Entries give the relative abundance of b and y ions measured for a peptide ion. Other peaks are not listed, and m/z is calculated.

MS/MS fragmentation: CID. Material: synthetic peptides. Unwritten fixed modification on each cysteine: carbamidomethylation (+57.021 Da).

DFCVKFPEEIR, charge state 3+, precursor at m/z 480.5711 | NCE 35
[
144.605(0.004) y2++;
175.119(0.032) y1;
263.103(0.168) b2;
273.648(0.002) y4++;
288.203(0.026) y2;
322.174(0.185) y5++;
325.652(0.011) b5++;
395.708(0.082) y6++;
399.186(0.043) b6++;
417.246(0.030) y3;
423.133(0.114) b3;
447.713(0.014) b7++;
459.756(0.171) y7++;
509.290(0.418) y8++;
512.234(0.013) b8++;
522.202(0.047) b4;
546.288(0.047) y4;
576.755(0.004) b9++;
589.305(1.000) y9++;
633.297(0.009) b10++;
643.341(0.084) y5;
650.297(0.024) b5;
662.840(0.011) y10++;
790.409(0.017) y6;
797.365(0.068) b6;
918.504(0.005) y7
]

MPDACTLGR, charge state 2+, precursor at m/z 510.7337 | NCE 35
[
175.119(0.008) y1;
229.101(0.040) b2;
232.140(0.038) y2;
303.655(0.017) y5++;
339.174(0.011) y6++;
344.127(0.055) b3;
345.224(0.035) y3;
396.687(0.023) y7++;
415.165(0.055) b4;
445.213(1.000) y8++;
446.272(0.080) y4;
575.195(0.023) b5;
606.303(0.163) y5;
676.243(0.010) b6;
677.340(0.116) y6;
789.327(0.022) b7;
792.367(0.244) y7;
846.348(0.007) b8;
889.420(0.363) y8
]

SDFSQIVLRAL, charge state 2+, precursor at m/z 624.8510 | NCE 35
[
203.066(0.048) b2;
203.139(0.048) y2;
286.200(0.001) y5++;
350.135(0.010) b3;
359.240(0.159) y3;
406.771(0.002) y7++;
437.167(0.010) b4;
450.287(0.003) y8++;
472.324(0.112) y4;
523.785(1.000) b9++;
523.821(1.000) y9++;
559.304(0.536) b10++;
565.225(0.022) b5;
571.393(0.117) y5;
581.335(0.002) y10++;
678.309(0.058) b6;
684.477(0.056) y6;
777.378(0.069) b7;
812.535(0.016) y7;
890.462(0.101) b8;
899.567(0.021) y8;
1046.563(0.176) b9;
1046.636(0.176) y9;
1117.600(0.041) b10
]